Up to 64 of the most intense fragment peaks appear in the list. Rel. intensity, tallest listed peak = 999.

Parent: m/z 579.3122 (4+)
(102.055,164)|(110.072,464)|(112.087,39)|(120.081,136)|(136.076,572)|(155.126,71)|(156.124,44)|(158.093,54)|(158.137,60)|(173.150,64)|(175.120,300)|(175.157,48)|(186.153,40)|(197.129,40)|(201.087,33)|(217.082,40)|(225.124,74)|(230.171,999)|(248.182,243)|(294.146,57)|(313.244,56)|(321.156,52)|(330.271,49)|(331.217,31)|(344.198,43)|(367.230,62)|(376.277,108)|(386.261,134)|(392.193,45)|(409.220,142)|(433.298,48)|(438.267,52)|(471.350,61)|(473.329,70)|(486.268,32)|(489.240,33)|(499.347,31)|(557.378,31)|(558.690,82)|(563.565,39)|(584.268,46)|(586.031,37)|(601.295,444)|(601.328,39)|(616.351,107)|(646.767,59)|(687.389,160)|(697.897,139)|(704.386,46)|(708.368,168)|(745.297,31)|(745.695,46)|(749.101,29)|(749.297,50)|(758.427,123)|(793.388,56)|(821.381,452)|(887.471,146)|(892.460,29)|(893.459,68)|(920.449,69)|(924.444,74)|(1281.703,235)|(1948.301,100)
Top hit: RLSEDYGVLK(tmt)TDEGIAYR
Estimated confidence: 0.99
Mods: a TMT 6/10/11-plex tag on K10 | Molecular formula: C99[13C]4H165N26[15N]O33 | Theoretical neutral mass: 2313.2168 Da | Mass error: +1.3 ppm | Matched intensity: 57% | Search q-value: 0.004 | Protein match: Peroxiredoxin-2 (PRDX2, P32119) | Organism: Homo sapiens | Measured neutral mass: 2313.220 Da
Ions assigned: 175.120: y1; 409.220: y3; 708.368: y6; 924.444: y8; 1281.703: y9; 697.897: y10²⁺; 486.268: b4; 601.295: b5; 821.381: b7; 920.449: b8; 158.093: y1-NH3; 321.156: y2-NH3; 392.193: y3-NH3; 584.268: b5-NH3; 687.389: b10-NH3²⁺; 793.388: a7; 892.460: a8; 102.055: Imm-E; 112.087: Imm-R-NH3; 136.076: Imm-Y; 230.171: cleaved tag

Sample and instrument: The material is from Homo sapiens. The sample: strain: iPSC line with NKX2-1 GFP and SFTPC tdTomato reporters; material: iPSC-derived alveolar epithelial type 2 cells; genotype: doxycycline-inducible KRAS G12D in AAVS1; extract: whole proteome; tmt mix: doxycycline vs vehicle. Proteolysis: trypsin. Note that the instrument was Q Exactive HF-X. Fragment peaks have been charge-reduced to 1+ wherever their charge could be determined.